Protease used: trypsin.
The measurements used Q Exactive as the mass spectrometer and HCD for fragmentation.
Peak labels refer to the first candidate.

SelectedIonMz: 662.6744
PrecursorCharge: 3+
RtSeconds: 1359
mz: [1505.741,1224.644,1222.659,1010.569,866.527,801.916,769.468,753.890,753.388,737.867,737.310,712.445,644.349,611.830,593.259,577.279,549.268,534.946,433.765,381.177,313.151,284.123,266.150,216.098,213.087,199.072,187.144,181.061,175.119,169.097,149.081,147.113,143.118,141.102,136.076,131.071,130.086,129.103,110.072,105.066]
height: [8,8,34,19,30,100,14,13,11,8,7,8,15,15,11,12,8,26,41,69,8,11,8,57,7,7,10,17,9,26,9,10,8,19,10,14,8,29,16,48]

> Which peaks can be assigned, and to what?
* 147.113 = y1 +K
* 712.445 = y7
* 769.468 = y8 +G
* 866.527 = y9 +P
* 433.765 = y9++
* 1010.569 = y11 +GS
* 1222.659 = y13 +PD
* 611.830 = y13++
* 753.388 = y16++ +PAD
* 801.916 = y17++ +P
* 216.098 = b2 +SQ
* 313.151 = b3 +P
* 129.103 = y1-H2O
* 130.086 = y1-NH3
* 199.072 = b2-NH3
* 141.102 = int(PA-CO)
* 169.097 = int(PA)
* 213.087 = int(DP)
* 266.150 = int(PAP)
* 284.123 = int(PAD)
* 381.177 = int(PPAD)
* 549.268 = int(PAPPAD)
* 593.259 = int(PPADPD)
* 753.890 = y16++ M+1

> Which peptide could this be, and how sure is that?
SQPAPPADPDGSPGGAARPIK
Estimated probability: 0.99
Runners-up: none

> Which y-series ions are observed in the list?
y1, y7, y8, y9, y11, y13, y16 and y17.

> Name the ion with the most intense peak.
Peak at m/z 801.916, assigned y17++: the last 17 residues (PPADPDGSPGGAARPIK), charge 2+.

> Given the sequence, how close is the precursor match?
Expected m/z 662.6728; deviation +2.4 ppm.

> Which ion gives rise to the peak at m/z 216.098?
m/z 216.098 = b2; the first 2 residues (SQ), charge 1+.